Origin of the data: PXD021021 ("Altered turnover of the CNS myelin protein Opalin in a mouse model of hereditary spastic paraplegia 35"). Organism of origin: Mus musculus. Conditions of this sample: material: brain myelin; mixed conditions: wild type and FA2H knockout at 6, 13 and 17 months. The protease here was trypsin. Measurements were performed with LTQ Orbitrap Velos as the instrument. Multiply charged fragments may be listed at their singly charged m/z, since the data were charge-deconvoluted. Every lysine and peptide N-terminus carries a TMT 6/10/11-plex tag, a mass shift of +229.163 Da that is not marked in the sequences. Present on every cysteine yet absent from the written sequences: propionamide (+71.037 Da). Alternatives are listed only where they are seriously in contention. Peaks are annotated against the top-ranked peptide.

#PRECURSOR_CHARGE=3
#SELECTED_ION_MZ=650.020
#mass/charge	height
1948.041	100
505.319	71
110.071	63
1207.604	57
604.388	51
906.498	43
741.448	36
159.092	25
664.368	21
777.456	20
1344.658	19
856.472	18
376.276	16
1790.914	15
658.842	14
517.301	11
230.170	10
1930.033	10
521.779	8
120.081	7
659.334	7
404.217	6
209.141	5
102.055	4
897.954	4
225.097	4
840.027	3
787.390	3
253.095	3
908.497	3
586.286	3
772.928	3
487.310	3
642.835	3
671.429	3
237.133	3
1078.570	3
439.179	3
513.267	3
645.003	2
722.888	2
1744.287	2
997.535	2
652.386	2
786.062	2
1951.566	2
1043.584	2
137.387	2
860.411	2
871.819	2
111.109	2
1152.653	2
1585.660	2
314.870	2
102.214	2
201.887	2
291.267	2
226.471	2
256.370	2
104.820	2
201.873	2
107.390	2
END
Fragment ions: 376.276 (y1 +K), 505.319 (y2 +E), 604.388 (y3 +V), 741.448 (y4 +H), 856.472 (y5 +D), 521.779 (y6++ +W), 772.928 (y10++), 404.217 (b1 +C), 517.301 (b2 +I), 664.368 (b3 +F), 777.456 (b4 +L), 906.498 (b5 +E), 1207.604 (b7 +WD), 1344.658 (b8 +H), 487.310 (y2-H2O), 513.267 (y6-NH3++), 1948.041 (p), 209.141 (int(HV-CO)), 225.097 (int(DH-CO)), 237.133 (int(HV)), 253.095 (int(DH)), 102.055 (immonium E), 110.071 (immonium H), 120.081 (immonium F), 159.092 (immonium W), 230.170 (whole tag)
Assignment: CIFLEWDHVEK
Confidence in the match: confident, 99%
Lower-ranked matches: none
Explained intensity: 83%; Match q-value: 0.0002; Taxon: Mus musculus